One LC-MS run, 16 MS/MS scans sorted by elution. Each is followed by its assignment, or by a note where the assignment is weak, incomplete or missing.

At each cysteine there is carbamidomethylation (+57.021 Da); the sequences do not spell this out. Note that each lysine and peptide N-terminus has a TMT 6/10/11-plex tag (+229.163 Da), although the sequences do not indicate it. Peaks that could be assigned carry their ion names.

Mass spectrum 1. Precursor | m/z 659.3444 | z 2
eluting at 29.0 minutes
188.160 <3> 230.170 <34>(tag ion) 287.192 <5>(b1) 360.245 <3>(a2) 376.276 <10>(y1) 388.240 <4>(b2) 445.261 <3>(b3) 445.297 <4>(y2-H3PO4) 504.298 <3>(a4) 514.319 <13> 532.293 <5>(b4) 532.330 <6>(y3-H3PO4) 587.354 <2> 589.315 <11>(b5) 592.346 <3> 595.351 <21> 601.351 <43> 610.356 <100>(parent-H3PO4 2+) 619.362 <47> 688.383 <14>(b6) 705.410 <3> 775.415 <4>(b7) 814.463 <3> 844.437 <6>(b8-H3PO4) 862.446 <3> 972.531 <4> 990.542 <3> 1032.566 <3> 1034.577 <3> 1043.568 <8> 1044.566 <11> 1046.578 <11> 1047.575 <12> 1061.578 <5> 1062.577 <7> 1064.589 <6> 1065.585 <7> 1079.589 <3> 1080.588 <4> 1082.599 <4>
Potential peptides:
* GTGSGVSS[+79.9663]K | 0.98

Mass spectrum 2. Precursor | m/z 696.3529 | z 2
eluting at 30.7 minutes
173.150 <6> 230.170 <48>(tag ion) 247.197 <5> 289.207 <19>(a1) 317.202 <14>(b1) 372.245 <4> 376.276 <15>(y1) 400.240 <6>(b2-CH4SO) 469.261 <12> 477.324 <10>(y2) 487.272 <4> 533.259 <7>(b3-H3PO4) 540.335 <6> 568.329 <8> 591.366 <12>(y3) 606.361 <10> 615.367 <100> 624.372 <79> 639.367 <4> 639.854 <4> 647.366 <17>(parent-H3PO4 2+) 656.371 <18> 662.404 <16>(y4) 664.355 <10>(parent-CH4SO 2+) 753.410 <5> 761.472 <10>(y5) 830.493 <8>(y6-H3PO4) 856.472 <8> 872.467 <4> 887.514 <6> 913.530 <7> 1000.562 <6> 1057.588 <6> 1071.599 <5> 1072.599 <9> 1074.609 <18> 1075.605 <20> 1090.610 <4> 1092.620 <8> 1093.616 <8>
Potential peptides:
* SM[+15.9949]S[+79.9663]VANTK | 0.98

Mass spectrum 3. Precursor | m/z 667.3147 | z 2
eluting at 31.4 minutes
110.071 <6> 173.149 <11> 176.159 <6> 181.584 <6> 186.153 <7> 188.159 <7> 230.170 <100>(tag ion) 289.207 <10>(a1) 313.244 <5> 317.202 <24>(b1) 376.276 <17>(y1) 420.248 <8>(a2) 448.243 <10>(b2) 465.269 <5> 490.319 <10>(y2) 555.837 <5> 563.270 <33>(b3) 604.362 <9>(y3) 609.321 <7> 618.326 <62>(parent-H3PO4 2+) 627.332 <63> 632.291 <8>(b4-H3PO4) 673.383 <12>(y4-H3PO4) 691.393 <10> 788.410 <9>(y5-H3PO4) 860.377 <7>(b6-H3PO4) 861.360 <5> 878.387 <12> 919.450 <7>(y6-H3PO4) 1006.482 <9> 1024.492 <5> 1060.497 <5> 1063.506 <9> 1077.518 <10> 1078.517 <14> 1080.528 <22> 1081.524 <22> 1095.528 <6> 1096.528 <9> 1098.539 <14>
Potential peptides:
* SMDS[+79.9663]NNK | 0.99

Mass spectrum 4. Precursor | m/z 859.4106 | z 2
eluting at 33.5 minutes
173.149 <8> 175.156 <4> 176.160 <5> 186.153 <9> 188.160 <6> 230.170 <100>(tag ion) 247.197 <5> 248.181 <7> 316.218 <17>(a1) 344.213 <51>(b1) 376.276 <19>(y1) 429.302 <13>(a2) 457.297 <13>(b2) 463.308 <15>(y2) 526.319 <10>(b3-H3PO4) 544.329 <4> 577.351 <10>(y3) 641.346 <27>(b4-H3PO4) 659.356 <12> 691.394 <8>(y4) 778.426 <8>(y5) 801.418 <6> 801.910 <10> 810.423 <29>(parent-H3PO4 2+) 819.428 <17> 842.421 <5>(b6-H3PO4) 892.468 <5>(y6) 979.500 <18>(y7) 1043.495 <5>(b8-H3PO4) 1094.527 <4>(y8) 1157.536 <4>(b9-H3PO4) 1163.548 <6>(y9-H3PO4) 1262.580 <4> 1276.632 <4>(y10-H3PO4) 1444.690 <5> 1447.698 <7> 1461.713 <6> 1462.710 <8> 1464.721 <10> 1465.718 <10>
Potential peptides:
* NLS[+79.9663]DSNSNNSK | 0.70
* NLSDS[+79.9663]NSNNSK | 0.30
The doubt is over which residue is modified.

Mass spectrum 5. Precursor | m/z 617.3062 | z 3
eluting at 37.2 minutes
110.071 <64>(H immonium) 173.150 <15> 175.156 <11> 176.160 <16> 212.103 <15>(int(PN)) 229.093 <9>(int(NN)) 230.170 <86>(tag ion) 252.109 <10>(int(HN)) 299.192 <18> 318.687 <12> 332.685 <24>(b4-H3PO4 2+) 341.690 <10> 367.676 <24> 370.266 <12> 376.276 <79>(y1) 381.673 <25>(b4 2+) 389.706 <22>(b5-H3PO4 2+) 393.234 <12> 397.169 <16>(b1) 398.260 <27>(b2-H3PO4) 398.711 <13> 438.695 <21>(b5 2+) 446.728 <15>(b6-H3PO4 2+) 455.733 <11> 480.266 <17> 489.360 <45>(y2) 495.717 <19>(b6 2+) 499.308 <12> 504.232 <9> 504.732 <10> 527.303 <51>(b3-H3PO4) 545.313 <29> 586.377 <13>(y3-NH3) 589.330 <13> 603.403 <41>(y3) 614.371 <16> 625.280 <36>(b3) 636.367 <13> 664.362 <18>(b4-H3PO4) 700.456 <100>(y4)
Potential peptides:
* S[+79.9663]VEHNNCPNLK | 0.99

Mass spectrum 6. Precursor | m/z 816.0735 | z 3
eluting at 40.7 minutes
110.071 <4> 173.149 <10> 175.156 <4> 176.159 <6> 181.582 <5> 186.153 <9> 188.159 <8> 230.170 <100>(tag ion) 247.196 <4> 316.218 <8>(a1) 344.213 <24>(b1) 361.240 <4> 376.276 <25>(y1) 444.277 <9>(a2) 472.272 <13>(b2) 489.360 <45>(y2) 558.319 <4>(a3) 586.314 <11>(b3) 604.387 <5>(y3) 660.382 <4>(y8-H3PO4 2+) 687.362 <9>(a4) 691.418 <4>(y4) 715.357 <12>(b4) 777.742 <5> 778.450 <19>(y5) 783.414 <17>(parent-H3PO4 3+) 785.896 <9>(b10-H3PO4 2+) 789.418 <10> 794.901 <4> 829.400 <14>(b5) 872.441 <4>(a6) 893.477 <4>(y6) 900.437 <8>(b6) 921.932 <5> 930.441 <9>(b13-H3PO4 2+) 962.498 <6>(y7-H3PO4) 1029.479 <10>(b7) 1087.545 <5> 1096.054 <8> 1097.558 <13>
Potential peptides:
* NQNENAEKS[+79.9663]DSSDLK | 0.99

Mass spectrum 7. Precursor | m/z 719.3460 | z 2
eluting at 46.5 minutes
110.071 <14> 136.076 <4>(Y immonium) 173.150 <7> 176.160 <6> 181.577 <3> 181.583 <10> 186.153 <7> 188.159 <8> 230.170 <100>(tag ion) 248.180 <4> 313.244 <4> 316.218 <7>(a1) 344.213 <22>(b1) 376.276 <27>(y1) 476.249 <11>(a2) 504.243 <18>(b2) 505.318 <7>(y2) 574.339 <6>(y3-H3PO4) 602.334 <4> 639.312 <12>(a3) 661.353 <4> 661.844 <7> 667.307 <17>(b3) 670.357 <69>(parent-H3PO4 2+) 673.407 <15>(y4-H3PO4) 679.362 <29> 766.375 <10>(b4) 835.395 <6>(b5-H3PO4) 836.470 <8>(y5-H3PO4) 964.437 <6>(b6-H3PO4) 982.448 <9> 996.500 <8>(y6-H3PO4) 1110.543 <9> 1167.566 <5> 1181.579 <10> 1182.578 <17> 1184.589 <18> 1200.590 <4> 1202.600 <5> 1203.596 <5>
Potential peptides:
* NCYVS[+79.9663]EK | 0.99

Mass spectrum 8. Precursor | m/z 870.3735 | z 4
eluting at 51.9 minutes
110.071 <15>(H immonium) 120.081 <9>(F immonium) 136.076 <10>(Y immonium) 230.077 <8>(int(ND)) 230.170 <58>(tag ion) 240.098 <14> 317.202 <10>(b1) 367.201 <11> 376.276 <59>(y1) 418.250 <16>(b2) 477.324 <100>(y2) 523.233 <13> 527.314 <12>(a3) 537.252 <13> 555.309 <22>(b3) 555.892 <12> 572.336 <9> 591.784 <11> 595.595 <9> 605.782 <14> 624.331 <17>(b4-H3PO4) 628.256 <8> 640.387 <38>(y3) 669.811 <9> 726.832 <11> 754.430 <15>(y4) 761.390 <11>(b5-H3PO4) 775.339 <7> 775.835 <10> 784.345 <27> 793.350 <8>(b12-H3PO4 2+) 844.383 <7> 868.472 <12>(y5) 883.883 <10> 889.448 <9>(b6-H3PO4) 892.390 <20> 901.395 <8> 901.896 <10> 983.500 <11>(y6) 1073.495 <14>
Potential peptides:
* STHS[+79.9663]HQSDHQNDFS[+79.9663]LQQEDNNYTK | 0.80
* STHS[+79.9663]HQS[+79.9663]DHQNDFSLQQEDNNYTK | 0.15
* STHSHQS[+79.9663]DHQNDFS[+79.9663]LQQEDNNYTK | 0.05
The doubt is over which residue is modified.

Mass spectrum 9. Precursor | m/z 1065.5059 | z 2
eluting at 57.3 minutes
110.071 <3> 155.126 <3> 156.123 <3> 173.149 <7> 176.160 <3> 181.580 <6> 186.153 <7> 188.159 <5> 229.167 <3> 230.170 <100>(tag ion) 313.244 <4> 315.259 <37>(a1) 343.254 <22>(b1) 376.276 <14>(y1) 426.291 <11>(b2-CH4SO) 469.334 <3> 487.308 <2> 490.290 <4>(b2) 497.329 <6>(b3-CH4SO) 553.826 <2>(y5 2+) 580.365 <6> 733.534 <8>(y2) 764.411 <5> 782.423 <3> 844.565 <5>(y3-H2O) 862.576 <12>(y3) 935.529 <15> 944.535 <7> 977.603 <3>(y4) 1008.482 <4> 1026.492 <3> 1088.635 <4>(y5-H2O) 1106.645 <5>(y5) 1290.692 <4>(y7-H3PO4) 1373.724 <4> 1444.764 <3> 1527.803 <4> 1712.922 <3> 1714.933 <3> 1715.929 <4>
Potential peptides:
* IM[+15.9949]AT[+79.9663]S[+79.9663]DEDEKK | 0.99

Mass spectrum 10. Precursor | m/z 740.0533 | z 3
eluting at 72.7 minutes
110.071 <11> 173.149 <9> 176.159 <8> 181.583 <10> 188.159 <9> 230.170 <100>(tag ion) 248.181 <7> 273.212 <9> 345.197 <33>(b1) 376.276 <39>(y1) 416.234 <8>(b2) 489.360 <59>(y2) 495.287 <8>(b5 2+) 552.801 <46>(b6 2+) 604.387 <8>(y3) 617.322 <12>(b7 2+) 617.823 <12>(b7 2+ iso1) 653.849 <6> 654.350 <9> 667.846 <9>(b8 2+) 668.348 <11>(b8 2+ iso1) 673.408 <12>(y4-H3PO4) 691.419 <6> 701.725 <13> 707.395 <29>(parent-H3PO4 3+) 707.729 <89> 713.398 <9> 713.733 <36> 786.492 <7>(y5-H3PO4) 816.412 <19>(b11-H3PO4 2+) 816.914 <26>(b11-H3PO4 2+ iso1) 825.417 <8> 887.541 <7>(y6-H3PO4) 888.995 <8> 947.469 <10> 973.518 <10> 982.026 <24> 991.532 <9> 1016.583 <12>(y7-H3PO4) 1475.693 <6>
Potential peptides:
* DASKEDETIS[+79.9663]DIK | 0.95

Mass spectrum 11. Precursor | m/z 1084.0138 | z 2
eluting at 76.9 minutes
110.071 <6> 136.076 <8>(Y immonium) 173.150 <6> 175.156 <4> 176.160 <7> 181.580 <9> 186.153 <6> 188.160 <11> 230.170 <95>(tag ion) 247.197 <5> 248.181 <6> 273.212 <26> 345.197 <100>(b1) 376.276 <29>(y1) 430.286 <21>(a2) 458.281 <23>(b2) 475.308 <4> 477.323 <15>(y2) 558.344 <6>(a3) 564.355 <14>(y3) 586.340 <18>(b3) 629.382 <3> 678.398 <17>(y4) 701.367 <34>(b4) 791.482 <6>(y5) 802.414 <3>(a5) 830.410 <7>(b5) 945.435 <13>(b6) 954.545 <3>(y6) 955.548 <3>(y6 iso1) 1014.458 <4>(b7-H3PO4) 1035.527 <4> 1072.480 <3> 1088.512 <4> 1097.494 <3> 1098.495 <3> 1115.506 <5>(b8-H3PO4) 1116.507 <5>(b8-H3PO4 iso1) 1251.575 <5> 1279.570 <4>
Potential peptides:
* DIQDEDS[+79.9663]TYINSTK | 0.80
* DIQDEDST[+79.9663]YINSTK | 0.20
The doubt is over which residue is modified.

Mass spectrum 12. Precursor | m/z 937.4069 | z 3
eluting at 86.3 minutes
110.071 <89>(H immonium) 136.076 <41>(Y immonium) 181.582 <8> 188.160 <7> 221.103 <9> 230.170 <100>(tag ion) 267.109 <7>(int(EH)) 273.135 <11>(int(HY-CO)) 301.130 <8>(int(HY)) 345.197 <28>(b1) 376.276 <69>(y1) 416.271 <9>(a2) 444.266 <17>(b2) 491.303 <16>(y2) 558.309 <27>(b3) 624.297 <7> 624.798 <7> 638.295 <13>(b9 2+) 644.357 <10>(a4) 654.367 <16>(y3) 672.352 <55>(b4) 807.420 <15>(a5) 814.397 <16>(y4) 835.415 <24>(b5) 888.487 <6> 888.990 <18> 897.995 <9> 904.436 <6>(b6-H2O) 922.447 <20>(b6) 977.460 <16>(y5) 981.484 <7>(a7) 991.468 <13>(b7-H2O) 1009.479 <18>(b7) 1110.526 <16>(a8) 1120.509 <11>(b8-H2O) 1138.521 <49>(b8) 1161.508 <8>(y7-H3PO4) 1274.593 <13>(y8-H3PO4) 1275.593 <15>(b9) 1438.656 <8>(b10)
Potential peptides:
* DVNNYSSEHYLS[+79.9663]DYCYDK | 0.99

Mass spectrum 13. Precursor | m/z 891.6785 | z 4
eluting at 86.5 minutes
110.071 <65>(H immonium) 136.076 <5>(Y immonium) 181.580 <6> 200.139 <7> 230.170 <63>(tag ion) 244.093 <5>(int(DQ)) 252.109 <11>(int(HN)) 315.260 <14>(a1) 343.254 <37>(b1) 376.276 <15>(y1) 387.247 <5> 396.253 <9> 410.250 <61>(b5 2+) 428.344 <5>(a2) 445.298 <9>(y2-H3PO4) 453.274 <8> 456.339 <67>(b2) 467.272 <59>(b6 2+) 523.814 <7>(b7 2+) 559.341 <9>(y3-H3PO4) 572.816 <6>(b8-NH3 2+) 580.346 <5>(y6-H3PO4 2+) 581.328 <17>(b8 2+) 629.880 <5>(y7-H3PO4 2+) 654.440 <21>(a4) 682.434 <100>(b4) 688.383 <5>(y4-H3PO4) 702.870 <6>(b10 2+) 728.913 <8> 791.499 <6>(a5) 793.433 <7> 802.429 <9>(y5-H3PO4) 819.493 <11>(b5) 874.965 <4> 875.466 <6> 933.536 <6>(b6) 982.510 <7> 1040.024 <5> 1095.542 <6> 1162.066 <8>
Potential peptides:
* ILPEHNIDQDTNY[+79.9663]EESVKNENS[+79.9663]K | 0.45
* ILPEHNIDQDTNYEES[+79.9663]VKNENS[+79.9663]K | 0.35
* ILPEHNIDQDT[+79.9663]NYEESVKNENS[+79.9663]K | 0.15
The doubt is over which residue is modified.

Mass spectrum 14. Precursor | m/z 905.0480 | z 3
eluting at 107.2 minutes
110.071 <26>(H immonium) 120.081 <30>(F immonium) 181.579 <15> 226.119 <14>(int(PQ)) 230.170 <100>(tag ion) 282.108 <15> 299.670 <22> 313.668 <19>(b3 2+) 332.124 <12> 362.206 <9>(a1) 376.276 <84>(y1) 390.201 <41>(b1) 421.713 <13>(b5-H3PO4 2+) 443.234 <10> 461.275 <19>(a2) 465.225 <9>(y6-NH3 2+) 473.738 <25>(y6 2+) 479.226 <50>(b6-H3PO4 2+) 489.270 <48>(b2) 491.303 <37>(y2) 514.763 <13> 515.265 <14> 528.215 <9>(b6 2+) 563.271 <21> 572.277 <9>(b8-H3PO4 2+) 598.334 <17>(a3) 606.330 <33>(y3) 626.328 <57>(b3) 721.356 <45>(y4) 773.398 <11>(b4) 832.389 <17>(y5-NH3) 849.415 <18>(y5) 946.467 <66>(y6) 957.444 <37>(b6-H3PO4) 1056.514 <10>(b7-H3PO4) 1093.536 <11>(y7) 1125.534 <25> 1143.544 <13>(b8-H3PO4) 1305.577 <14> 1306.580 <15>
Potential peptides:
* CVHFS[+79.9663]DVSPS[+79.9663]DFPQDDDK | 0.98

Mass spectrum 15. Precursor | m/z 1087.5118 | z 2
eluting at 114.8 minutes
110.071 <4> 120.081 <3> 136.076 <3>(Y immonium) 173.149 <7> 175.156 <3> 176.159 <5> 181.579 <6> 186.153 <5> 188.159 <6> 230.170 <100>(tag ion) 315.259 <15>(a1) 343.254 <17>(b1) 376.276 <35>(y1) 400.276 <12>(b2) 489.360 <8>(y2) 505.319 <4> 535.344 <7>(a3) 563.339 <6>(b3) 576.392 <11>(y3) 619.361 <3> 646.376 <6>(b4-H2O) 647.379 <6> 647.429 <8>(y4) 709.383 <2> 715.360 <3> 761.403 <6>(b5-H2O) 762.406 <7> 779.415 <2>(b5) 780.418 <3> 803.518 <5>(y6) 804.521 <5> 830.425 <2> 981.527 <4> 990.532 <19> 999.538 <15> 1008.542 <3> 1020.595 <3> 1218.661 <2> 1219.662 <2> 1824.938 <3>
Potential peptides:
* IGYTDS[+79.9663]ES[+79.9663]EGVASIK | 0.75
* IGYT[+79.9663]DS[+79.9663]ESEGVASIK | 0.15
* IGYT[+79.9663]DSES[+79.9663]EGVASIK | 0.10
The doubt is over which residue is modified.

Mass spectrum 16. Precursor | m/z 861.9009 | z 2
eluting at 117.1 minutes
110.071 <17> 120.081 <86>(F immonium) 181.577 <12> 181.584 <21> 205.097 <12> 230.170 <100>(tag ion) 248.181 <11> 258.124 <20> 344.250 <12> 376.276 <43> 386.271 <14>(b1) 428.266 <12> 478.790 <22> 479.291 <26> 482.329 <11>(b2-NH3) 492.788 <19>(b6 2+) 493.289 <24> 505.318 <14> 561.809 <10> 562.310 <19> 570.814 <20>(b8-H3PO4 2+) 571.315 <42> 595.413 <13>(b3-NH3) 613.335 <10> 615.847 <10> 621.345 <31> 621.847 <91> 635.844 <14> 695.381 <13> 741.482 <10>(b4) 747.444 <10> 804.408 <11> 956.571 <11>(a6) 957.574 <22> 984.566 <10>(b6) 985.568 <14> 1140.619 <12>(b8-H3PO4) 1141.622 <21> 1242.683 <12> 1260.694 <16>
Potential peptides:
* RLIENESS[+79.9663]FFGD | 0.60
* RLIENES[+79.9663]SFFGD | 0.30
The doubt is over which residue is modified.

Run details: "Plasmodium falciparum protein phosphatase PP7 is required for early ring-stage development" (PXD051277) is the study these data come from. The sample is from Plasmodium falciparum 3D7. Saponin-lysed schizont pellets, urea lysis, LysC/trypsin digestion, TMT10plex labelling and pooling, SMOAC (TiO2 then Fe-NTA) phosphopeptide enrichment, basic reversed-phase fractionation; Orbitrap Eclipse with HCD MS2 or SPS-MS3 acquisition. The protease used was trypsin. Instrument and fragmentation method: Orbitrap Eclipse, HCD.